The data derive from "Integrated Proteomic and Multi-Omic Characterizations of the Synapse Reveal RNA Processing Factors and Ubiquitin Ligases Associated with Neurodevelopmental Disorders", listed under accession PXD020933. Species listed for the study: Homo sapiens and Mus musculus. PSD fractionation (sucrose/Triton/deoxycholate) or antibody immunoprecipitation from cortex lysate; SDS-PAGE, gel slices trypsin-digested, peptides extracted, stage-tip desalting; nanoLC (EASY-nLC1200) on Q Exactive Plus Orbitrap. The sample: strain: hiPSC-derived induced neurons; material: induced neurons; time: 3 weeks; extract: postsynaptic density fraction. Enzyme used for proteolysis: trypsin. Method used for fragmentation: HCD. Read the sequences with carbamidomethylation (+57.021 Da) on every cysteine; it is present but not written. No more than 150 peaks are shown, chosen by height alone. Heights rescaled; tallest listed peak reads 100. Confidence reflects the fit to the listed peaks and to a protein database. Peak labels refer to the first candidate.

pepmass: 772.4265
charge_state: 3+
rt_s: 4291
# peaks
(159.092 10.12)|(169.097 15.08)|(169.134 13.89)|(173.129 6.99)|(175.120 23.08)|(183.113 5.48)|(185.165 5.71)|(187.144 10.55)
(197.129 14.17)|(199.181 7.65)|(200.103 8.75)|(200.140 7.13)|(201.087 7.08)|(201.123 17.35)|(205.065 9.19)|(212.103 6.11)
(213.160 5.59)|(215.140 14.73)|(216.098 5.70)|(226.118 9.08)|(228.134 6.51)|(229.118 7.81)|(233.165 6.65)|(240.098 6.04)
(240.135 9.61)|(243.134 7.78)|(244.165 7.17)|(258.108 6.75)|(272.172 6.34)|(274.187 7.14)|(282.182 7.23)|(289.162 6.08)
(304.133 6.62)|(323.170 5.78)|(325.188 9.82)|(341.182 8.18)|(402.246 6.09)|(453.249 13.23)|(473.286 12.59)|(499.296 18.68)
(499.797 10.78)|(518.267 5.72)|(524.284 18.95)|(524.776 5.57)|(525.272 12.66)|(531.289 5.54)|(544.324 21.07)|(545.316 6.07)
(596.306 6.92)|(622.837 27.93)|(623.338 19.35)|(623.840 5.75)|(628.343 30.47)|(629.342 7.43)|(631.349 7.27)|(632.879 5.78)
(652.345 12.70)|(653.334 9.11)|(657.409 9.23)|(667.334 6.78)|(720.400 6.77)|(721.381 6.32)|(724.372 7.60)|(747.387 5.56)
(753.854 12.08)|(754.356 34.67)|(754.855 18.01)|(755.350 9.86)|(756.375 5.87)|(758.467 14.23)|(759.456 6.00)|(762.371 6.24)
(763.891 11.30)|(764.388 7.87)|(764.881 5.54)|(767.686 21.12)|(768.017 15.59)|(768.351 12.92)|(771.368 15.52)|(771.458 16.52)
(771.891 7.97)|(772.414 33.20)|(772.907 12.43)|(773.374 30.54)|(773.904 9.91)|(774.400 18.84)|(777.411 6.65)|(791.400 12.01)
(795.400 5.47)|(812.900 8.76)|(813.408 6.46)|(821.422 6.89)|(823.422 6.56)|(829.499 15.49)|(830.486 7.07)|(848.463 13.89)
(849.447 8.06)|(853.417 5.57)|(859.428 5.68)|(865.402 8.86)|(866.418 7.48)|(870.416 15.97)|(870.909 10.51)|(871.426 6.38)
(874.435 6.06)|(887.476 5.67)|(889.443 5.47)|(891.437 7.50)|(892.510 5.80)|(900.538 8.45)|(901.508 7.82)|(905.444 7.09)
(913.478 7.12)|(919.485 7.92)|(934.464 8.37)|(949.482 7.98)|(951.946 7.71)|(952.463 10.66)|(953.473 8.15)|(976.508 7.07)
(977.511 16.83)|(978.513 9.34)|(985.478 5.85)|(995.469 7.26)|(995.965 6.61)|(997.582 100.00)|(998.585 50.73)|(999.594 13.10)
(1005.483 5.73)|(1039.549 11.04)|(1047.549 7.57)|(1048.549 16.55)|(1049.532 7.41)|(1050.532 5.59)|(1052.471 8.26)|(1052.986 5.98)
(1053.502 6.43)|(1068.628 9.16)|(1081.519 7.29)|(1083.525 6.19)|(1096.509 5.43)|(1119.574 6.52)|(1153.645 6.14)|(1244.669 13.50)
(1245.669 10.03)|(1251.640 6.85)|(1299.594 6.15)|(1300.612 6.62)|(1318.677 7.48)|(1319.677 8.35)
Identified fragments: 175.12 y1 +R | 289.16 y3 +GG | 402.25 y4 +L | 473.29 y5 +A | 544.32 y6 +A | 657.41 y7 +L | 758.47 y8 +T | 829.50 y9 +A | 900.54 y10 +A | 997.58 y11 +P | 499.30 y11²⁺ | 1068.63 y12 +A | 200.10 b3 +GAA | 524.28 b7 | 652.35 b8 +Q | 848.46 b10 +PV | 919.49 b11 +A | 976.51 b12 +G | 1047.55 b13 +A | 1318.68 b16 +EAA | 887.48 y20-H2O²⁺ | 901.51 b11-H2O | 226.12 APG internal | 228.13 GAV internal | 240.10 GAE-H2O internal | 240.14 AAP internal | 258.11 GAE internal | 325.19 VQP internal | 341.18 PAAT internal | 453.25 PGAVQ internal | 525.27 PVAGAE internal | 499.80 y11²⁺ 13C | 998.59 y11 13C | 999.59 y11 13C2 | 1319.68 b16 13C
Potential peptides:
* GAAPGAVQPVAGAEAAPAATLAALGGR	firm
PTMs: none
Formula: C100H167N31O32
Theoretical neutral mass: 2314.2393 Da
Precursor error: +7.9 ppm
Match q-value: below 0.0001